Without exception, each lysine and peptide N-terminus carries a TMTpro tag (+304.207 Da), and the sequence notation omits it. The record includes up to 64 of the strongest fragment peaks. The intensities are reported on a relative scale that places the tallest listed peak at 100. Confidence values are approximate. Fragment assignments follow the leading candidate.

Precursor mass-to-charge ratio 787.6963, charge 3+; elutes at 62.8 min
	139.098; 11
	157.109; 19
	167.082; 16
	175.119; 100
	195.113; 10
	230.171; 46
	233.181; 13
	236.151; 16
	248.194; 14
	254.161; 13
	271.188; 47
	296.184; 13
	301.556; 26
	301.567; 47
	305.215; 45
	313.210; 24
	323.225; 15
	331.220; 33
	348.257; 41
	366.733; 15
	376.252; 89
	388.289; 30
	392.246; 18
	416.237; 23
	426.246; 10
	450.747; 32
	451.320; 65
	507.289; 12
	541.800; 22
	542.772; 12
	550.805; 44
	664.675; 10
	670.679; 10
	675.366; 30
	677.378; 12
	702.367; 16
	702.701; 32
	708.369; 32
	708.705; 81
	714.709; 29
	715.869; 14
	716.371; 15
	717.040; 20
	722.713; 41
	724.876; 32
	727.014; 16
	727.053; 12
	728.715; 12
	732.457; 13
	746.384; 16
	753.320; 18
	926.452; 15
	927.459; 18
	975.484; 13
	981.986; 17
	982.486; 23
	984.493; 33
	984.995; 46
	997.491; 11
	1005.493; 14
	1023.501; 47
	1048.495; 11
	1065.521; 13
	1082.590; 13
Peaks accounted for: 157.109 y1-H2O; 175.119 y1; 305.215 intact tag; 313.210 y2-H2O; 331.220 y2; 348.257 a1; 376.252 b1; 416.237 b5 2+; 450.747 b6-H3PO4 2+; 507.289 b7-H3PO4 2+; 675.366 b4; 753.320 int. PPWEQD; 1065.521 y8-H2O
Hits:
1) APSDRS(+79.97)LS(+79.97)PPWEQDRR, probability 90%
Modifications: phosphorylation on S6 and phosphorylation on S8; Monoisotopic mass: 2360.0636 Da; Matched intensity: 29%; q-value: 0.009; Protein's organism: Mus musculus; Observed mass: 2360.067 Da; Order taken from the database: P2-D4, S6-D14

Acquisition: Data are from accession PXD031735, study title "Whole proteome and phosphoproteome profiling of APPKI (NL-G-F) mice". The sample material stems from Mus musculus. Experimental condition: material: brain. Protease: trypsin. Instrument: Q Exactive HF; fragmentation: HCD.